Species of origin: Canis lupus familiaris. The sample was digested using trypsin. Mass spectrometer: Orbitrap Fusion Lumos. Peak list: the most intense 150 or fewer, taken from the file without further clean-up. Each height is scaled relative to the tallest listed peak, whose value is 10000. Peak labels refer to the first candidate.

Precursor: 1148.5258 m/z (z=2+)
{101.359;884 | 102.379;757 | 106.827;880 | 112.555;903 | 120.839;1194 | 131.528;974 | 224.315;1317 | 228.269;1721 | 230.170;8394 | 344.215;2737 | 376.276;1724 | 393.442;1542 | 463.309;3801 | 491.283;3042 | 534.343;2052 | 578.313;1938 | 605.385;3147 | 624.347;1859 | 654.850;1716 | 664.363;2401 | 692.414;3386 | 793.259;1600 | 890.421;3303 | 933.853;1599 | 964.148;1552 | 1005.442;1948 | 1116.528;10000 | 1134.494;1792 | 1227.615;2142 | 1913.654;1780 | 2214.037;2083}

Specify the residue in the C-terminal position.
K, that is, lysine.

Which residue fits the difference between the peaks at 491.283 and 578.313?
The match is serine (S): gap 87.030, residue mass 87.032.

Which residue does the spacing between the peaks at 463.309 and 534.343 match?
The two peaks differ by 71.034; this matches alanine (A), residue mass 71.037.

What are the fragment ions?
[(1116.53, "p-CH4SO++"), (230.17, "cleaved tag"), (463.31, "y2"), (692.41, "y5"), (890.42, "b6-CH4SO"), (605.39, "y4"), (491.28, "b2"), (344.22, "b1"), (1227.62, "y9"), (534.34, "y3"), (578.31, "b3"), (1134.49, "b8-CH4SO"), (376.28, "y1")]

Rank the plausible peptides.
(+229.16)-NFSNM(+15.99)DDEENYSAASK(+229.16), firm, 99%

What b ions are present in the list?
b1, b2 and b3.

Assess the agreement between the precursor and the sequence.
A theoretical m/z of 1148.5256 puts the error at +0.2 ppm.